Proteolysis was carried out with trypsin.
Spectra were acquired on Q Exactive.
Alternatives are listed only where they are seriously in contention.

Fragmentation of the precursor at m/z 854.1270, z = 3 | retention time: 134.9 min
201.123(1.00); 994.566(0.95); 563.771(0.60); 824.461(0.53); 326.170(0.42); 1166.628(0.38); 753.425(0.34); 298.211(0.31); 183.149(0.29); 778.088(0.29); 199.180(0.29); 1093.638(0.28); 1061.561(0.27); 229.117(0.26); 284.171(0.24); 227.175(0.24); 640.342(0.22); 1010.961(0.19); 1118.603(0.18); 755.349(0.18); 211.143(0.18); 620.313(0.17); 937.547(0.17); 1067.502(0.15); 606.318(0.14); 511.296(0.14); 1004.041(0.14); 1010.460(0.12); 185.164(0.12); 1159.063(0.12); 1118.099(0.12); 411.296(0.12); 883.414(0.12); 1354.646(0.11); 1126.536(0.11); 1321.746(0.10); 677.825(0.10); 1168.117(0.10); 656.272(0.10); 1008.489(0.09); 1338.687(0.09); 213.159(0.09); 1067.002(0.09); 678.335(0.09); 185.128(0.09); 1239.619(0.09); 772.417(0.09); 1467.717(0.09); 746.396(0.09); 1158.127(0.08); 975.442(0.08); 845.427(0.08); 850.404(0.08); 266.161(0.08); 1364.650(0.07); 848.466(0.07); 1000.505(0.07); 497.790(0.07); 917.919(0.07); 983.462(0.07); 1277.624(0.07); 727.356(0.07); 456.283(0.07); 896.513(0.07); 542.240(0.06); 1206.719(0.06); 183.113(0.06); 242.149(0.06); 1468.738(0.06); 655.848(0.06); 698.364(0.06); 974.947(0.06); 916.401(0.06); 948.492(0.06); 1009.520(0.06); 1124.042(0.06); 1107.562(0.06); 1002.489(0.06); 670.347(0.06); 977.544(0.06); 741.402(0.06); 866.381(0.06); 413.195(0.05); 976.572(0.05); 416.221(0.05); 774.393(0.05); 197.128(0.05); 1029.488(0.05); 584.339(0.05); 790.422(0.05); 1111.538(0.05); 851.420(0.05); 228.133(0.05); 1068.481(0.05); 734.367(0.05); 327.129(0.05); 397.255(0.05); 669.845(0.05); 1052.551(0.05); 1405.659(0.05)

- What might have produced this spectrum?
  DLPLDSENVQKDLVGLAIENLHK (confidence 99%)

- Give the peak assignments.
  201.123 a2, 994.566 y9, 824.461 y7, 326.170 b3, 1166.628 y21++, 753.425 y6, 298.211 internal LAI, 183.149 internal LP-CO, 778.088 y21+++, 1093.638 y10, 1061.561 y19++, 229.117 b2, 284.171 y2, 640.342 y5, 1118.603 y20++ M+1, 211.143 internal LP, 620.313 b11++, 937.547 y8, 511.296 y4, 1004.041 y18++, 185.164 internal LV-CO, 1118.099 y20++, 1354.646 b12, 1321.746 y12, 677.825 b12++, 213.159 internal LV, 185.128 internal LA, 1239.619 b11, 1467.717 b13, 266.161 y2-H2O, 497.790 y9++, 983.462 b9, 456.283 internal KDLV, 1206.719 y11, 242.149 internal GLA, 977.544 y9-NH3, 866.381 b8-H2O, 228.133 internal VQ, 734.367 b13++, 397.255 y3, 1052.551 y19-H2O++